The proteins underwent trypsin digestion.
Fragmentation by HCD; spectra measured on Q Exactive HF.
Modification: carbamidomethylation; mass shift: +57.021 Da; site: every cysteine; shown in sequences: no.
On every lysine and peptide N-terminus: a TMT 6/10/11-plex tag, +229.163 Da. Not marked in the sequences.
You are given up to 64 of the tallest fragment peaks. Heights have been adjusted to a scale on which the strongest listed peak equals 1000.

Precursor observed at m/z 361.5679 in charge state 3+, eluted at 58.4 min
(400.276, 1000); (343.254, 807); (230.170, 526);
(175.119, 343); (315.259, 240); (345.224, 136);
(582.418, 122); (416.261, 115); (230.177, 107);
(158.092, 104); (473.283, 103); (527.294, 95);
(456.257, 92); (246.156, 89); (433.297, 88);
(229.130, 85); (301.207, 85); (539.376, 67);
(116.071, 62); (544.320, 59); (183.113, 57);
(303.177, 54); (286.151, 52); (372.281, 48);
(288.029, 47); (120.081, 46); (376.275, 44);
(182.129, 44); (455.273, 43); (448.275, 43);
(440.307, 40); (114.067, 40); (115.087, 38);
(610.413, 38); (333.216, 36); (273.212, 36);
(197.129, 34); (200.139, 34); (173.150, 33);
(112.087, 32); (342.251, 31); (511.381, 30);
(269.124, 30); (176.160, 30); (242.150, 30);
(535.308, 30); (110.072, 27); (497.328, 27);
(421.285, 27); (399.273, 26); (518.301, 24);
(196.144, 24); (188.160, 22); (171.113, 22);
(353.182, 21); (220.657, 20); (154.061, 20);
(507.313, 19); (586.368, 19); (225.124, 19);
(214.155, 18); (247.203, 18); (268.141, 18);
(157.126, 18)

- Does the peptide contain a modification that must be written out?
  No, there is none to report.

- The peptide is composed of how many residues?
  8 amino acid residues.

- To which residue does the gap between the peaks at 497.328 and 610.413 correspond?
  Spacing 113.085 -> leucine or isoleucine (L/I), residue mass 113.084.

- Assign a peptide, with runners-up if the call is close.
  LGPLQVAR [almost certain, 99%]

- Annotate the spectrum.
  y1 at 175.119; y2 at 246.156; y3 at 345.224; y4 at 473.283; y5 at 586.368; b1 at 343.254; b2 at 400.276; b3 at 497.328; b4 at 610.413; y1-17 at 158.092; y2-17 at 229.130; y4-18 at 455.273; y4-17 at 456.257; a1 at 315.259; a2 at 372.281; a4 at 582.418; internal VA at 171.113; internal LQ-28 at 214.155; internal LQ at 242.150; imm R-17 at 112.087; cleaved tag at 230.170

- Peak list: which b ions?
  b1, b2, b3 and b4.

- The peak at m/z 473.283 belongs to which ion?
  The peak at m/z 473.283 comes from y4, that is, the last 4 residues (QVAR), charge 1+.

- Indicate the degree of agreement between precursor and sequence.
  The m/z calculates to 361.5676, so the error is +0.7 ppm.